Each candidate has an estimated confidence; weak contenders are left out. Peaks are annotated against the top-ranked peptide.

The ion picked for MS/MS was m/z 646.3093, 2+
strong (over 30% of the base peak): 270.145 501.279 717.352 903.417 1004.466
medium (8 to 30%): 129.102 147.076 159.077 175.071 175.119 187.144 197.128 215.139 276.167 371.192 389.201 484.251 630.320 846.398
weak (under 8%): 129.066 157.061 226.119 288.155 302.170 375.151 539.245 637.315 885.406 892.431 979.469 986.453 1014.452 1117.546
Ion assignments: y(1) at 175.119; y(2) at 276.167; y(4) at 501.279; y(5) at 630.320; y(6) at 717.352; y(7) at 846.398; y(8) at 903.417; y(9) at 1004.466; y(10) at 1117.546; b(2) at 175.071; b(3) at 288.155; b(4) at 389.201; y(4)-NH3 at 484.251; y(8)-H2O at 885.406; y(9)-H2O at 986.453; b(2)-H2O at 157.061; b(3)-H2O at 270.145; b(4)-H2O at 371.192; a(2) at 147.076; int. TG at 159.077; int. LT-CO at 187.144; int. LT-H2O at 197.128; int. LT at 215.139; int. PQ at 226.119; int. SLT at 302.170; int. TGES at 375.151
Assignment: SSLTGESEPQTR - 99%
Mods: none; Formula: C51H86N16O23; Calculated mass: 1290.6052 Da; Precursor error: -0.9 ppm; Precursor neutral mass: 1290.604 Da; Cleavage: one end was not made by the enzyme; Order not shown by the fragments: P9-Q10

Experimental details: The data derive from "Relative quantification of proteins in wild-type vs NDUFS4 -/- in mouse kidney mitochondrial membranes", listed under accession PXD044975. Organism of origin: Mus musculus. Recorded for this sample: material: kidney mitochondrial membranes; genotype: Ndufs4 knockout (-/-); health: Leigh syndrome model; time: age 4-5 weeks. The protease used was trypsin. MS/MS on Q Exactive HF, fragmentation by HCD.